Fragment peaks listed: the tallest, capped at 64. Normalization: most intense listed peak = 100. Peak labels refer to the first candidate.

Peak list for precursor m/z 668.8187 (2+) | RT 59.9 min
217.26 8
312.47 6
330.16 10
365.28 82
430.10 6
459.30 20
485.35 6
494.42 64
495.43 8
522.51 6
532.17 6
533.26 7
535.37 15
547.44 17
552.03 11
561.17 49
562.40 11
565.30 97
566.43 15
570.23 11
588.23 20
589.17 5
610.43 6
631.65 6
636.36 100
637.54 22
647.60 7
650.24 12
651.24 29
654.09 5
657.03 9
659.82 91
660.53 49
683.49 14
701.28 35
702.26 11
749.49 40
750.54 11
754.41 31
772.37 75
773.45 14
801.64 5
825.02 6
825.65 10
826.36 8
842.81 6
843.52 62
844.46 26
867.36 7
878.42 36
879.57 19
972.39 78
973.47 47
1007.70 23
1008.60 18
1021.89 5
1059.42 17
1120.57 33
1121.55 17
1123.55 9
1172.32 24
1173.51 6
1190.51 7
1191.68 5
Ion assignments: [(365.28, "y3"), (494.42, "y4"), (565.30, "y5"), (636.36, "y6"), (749.49, "y7"), (878.42, "y8"), (1007.70, "y9"), (1120.57, "y10"), (561.17, "y10^2+"), (217.26, "b2"), (330.16, "b3"), (459.30, "b4"), (588.23, "b5"), (701.28, "b6"), (772.37, "b7"), (843.52, "b8"), (972.39, "b9"), (1059.42, "b10"), (1190.51, "b11"), (547.44, "y5-18"), (552.03, "y10-18^2+"), (570.23, "b5-18"), (683.49, "b6-18"), (754.41, "b7-18"), (659.82, "prec-18^2+"), (495.43, "y4 13C"), (566.43, "y5 13C"), (589.17, "b5 13C"), (637.54, "y6 13C"), (702.26, "b6 13C"), (750.54, "y7 13C"), (773.45, "b7 13C"), (844.46, "b8 13C"), (879.57, "y8 13C"), (973.47, "b9 13C"), (1008.60, "y9 13C"), (1121.55, "y10 13C"), (1191.68, "b11 13C")]
Putative peptide: SELEELAAESMK
Certainty: 99%
Theoretical neutral mass: 1335.6228 Da | Explained intensity: 82% | Residues the ladder does not order: S1-E2

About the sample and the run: Protease used: trypsin. Precursor fragmentation: CID. The fragment scans are low resolution (about ±0.5 m/z).